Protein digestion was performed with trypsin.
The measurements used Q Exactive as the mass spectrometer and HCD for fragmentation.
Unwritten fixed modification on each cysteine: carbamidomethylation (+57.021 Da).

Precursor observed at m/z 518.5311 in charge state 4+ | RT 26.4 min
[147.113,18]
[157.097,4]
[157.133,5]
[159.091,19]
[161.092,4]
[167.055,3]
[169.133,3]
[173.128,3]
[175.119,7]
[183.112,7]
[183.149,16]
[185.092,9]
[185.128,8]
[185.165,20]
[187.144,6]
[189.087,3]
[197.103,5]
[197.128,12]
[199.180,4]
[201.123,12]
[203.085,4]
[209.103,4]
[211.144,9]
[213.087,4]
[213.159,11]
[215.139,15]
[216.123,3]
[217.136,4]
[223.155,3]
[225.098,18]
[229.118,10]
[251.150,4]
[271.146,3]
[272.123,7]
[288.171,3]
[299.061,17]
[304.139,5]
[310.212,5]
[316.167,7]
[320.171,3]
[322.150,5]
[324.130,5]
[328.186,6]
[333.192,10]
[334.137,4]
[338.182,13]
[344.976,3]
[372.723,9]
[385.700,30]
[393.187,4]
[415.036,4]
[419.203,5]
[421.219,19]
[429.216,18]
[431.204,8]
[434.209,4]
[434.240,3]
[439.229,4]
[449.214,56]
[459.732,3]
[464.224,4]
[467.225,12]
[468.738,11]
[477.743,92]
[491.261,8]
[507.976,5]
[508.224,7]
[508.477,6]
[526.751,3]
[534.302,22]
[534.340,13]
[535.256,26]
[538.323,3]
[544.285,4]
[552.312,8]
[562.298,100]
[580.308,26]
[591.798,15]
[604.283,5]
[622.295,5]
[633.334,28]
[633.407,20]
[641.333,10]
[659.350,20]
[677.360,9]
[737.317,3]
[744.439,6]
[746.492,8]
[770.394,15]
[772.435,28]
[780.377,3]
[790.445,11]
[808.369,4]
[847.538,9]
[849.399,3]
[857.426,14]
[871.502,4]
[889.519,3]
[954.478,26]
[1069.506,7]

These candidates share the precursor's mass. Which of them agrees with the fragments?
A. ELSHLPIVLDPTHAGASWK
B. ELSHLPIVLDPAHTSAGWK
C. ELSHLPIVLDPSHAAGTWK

Answer C: ELSHLPIVLDPSHAAGTWK. Ion types: b and y; matched: 16 for A, 15 for B and 21 for C.

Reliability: 0.99
Explained peaks: [(147.113, "y1+"), (333.192, "y2+"), (434.240, "y3+"), (491.261, "y4+"), (562.298, "y5+"), (633.334, "y6+"), (770.394, "y7+"), (385.700, "y7++"), (857.426, "y8+"), (429.216, "y8++"), (954.478, "y9+"), (477.743, "y9++"), (1069.506, "y10+"), (535.256, "y10++"), (591.798, "y11++"), (641.333, "y12++"), (467.225, "b4+"), (580.308, "b5+"), (677.360, "b6+"), (790.445, "b7+"), (889.519, "b8+"), (316.167, "y2-NH3+"), (544.285, "y5-H2O+"), (468.738, "y9-H2O++"), (449.214, "b4-H2O+"), (659.350, "b6-H2O+"), (772.435, "b7-H2O+"), (871.502, "b8-H2O+"), (215.139, "a2+"), (439.229, "a4+"), (552.312, "a5+"), (157.097, "internal-PS-CO"), (173.128, "internal-LS-CO"), (183.112, "internal-LS-H2O"), (183.149, "internal-LP-CO"), (185.092, "internal-PS"), (185.165, "internal-IV-CO"), (197.103, "internal-SH-CO"), (201.123, "internal-LS"), (209.103, "internal-HA"), (211.144, "internal-LP"), (213.087, "internal-DP"), (213.159, "internal-IV"), (223.155, "internal-HL-CO"), (225.098, "internal-SH"), (229.118, "internal-LD"), (251.150, "internal-HL"), (304.139, "internal-PSH-H2O"), (310.212, "internal-PIV"), (320.171, "internal-LSH-H2O"), (322.150, "internal-PSH"), (328.186, "internal-VLD"), (338.182, "internal-LSH"), (393.187, "internal-PSHA"), (464.224, "internal-PSHAA"), (538.323, "internal-PIVLD"), (159.091, "imm. W")]